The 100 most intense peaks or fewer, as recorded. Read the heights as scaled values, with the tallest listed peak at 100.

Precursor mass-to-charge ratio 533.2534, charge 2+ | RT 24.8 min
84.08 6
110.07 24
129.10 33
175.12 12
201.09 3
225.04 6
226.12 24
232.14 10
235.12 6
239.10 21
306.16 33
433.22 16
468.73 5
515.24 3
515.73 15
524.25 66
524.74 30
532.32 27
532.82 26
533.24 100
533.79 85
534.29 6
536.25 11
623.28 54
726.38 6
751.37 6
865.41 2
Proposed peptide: EANKSTEMR, 99%
Calculated monoisotopic mass: 1064.4921 Da | Precursor mass error: +0.2 ppm | Intensity explained: 38% | Bond coverage: 7 of 8
Marked peaks: Imm-K-NH3 84.08; y1 175.12; b2 201.09; y2 306.16; y7 2+ 433.22; y8 2+ 468.73; precursor-H2O 2+ 524.25; precursor-NH3 2+ 524.74; y4 536.25; y5 623.28; y6 751.37; y7 865.41

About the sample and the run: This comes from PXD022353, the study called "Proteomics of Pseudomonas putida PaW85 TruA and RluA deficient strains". The sample analysed here came from Pseudomonas putida KT2440. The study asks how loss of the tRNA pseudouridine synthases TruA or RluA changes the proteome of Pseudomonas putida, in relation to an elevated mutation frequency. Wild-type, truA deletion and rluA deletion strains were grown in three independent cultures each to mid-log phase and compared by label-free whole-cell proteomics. Experimental condition: strain: PaW85 (KT2440 isogenic); material: whole cells; genotype: truA deletion; medium: M9 glucose + casamino acids; time: mid-log phase. Protein digestion was performed with trypsin. MS/MS acquired on LTQ Orbitrap XL.